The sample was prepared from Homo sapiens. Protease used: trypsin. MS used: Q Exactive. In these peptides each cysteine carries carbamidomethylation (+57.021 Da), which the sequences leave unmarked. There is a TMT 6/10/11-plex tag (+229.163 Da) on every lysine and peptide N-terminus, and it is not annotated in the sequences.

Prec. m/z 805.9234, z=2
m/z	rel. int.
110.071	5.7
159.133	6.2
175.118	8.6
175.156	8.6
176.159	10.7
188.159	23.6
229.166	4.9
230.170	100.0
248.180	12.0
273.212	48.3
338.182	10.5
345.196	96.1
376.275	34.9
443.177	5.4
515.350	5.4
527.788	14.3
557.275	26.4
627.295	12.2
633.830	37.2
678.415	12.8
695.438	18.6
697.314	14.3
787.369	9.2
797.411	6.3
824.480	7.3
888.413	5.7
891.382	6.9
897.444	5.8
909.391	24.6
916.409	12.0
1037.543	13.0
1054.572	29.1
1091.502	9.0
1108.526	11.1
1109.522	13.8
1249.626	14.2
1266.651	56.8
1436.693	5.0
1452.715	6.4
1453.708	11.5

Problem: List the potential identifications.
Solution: DPDTEEYRK
ID confidence: almost certain, 99%
Next best: none

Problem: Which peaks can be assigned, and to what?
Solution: 376.275 y1, 695.438 y3, 824.480 y4, 1054.572 y6, 527.788 y6^2+, 1266.651 y8, 633.830 y8^2+, 345.196 b1, 557.275 b3, 787.369 b5, 916.409 b6, 515.350 y2-NH3, 678.415 y3-NH3, 1037.543 y6-NH3, 1249.626 y8-NH3, 888.413 a6, 797.411 precursor-NH3^2+, 443.177 int. PDTE, 230.170 whole tag